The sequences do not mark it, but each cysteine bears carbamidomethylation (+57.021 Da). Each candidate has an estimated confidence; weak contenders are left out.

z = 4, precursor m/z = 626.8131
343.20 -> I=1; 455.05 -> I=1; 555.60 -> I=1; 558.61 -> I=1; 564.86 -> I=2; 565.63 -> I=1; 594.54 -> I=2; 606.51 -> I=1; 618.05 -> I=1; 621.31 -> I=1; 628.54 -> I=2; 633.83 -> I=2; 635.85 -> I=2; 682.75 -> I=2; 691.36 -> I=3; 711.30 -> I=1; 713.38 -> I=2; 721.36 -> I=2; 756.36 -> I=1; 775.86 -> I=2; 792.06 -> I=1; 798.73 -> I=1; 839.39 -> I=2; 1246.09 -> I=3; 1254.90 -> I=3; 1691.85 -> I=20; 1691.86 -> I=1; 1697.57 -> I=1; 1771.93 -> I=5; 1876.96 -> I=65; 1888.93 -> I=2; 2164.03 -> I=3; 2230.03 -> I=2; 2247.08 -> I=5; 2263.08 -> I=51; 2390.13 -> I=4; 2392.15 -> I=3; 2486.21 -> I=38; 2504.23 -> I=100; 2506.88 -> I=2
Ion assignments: [(343.20, "b_3+"), (633.83, "y_10++"), (691.36, "y_11++"), (721.36, "y_18+++"), (775.86, "b_14++"), (1888.93, "y_15+"), (2230.03, "b_19+"), (2263.08, "y_19+"), (2504.23, "parent+")]
Hits:
- LQTASDESYKDPTNIQSK(hib)HQK (20%)
- LQTASDESYKDPTNIQSKHQK(hib) (20%)
Localization is not certain.

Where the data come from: Material from Mus musculus was analysed. The enzyme used for digestion was trypsin. Instrument | timsTOF Pro. Fragments with a clear isotope pattern were recalculated as singly charged ions.